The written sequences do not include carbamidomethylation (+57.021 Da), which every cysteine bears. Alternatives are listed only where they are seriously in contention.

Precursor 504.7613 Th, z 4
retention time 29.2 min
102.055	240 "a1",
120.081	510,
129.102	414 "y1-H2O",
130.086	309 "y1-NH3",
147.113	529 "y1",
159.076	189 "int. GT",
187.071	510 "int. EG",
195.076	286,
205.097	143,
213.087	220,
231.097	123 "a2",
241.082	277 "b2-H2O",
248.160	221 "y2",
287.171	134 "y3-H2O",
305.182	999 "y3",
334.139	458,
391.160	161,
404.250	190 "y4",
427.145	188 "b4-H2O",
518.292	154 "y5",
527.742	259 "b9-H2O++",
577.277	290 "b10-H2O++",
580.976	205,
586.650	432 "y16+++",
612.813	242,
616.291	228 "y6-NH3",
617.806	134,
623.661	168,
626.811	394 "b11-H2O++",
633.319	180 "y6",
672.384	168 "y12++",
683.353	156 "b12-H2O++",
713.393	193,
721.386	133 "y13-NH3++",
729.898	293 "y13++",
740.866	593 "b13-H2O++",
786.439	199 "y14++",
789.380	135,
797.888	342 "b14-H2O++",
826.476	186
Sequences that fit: {"EEGELDKDRVVIDNVGTK": "99%"}
Mods: none | Elemental formula: C84H142N24O33 | Theoretical neutral mass: 2015.0171 Da | Error: -0.5 ppm | Intensity explained: 73% | Cleavages seen: 10 of 17 | Species: Homo sapiens | Neutral mass: 2015.016 Da | Order taken from the database: G3-E4, K7-I12

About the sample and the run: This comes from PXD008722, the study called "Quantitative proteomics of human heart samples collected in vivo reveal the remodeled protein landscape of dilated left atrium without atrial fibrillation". The sample originates from Homo sapiens. Conditions of this sample: material: right atrium biopsy; clinical group: mitral valve regurgitation; fraction: 1. The sample was digested using trypsin. Instrument: Q Exactive; fragmentation: HCD.